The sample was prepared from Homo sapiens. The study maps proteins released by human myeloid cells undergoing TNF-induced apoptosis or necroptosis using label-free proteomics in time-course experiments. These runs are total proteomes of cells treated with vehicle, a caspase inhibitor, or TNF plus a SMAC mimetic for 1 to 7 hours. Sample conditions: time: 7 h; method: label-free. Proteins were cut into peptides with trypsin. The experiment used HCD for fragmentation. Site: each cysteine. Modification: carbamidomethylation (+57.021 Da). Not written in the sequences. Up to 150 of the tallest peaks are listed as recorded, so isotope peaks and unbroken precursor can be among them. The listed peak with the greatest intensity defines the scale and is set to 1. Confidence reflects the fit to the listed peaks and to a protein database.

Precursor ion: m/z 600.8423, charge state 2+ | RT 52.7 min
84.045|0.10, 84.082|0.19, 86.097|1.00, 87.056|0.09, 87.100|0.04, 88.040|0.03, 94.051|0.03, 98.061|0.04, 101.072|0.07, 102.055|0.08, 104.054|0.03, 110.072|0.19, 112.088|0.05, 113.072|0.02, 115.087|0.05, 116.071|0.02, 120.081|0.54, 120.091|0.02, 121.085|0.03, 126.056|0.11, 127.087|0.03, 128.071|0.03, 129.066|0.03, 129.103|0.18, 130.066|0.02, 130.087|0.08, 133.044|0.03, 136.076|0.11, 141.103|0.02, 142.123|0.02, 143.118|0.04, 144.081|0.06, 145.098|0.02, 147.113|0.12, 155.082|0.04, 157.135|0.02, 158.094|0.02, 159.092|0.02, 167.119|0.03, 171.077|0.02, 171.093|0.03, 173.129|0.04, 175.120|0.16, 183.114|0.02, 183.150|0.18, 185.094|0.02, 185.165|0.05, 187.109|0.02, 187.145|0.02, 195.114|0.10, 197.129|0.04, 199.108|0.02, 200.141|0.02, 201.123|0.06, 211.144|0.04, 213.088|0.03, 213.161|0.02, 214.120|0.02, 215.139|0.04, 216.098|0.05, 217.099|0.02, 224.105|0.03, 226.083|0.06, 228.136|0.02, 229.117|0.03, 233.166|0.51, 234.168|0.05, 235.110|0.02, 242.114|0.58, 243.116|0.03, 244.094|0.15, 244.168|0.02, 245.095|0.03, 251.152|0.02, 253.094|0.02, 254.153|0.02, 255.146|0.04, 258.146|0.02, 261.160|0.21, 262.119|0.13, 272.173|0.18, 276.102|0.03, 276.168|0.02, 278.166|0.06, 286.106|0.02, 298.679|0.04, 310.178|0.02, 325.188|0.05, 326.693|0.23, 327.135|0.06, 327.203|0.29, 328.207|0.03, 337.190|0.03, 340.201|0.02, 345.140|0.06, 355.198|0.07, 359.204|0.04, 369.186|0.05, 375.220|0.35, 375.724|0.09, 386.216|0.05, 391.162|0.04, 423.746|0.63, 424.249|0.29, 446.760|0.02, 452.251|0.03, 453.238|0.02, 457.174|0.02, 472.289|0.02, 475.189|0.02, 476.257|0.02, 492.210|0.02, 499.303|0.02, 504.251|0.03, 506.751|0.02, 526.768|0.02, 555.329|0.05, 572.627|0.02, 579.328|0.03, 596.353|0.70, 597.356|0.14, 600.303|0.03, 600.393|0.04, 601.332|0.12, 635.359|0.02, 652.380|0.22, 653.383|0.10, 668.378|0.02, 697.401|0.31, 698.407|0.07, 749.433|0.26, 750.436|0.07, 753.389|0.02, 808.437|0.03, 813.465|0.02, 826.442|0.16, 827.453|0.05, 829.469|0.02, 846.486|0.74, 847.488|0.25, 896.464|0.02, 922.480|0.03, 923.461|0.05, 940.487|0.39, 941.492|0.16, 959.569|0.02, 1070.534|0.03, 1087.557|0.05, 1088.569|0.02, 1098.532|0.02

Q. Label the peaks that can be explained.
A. 86.10 immonium L/I, 846.49 y8, 423.75 y8++, 242.11 b3, 375.22 y7++, 424.25 y8++ isotope, 327.20 a4, 749.43 y7, 847.49 y8 isotope, 326.69 y6++, 652.38 y6, 175.12 y1, 653.38 y6 isotope, 375.72 y7++ isotope, 750.44 y7 isotope, 355.20 b4, 555.33 y5, 112.09 immonium R-NH3, 87.10 immonium L/I isotope, 337.19 b4-H2O, 452.25 b5, 328.21 a4 isotope, 243.12 b3 isotope, 224.11 b3-H2O, 635.36 y6-NH3, 959.57 y9, 158.09 y1-NH3, 214.12 a3

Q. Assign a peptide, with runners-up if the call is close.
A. SGPLPPPPPVSR
Conf.: secure
Close rivals: n/a
Apparently also in the isolation window: IFNETPINPR, 2+, precursor 600.82. Ions: 261.16 b2, 272.17 y2, 386.22 y3, 499.30 y4, 596.35 y5, 697.40 y6, 826.44 y7, 940.49 y8, 1087.56 y9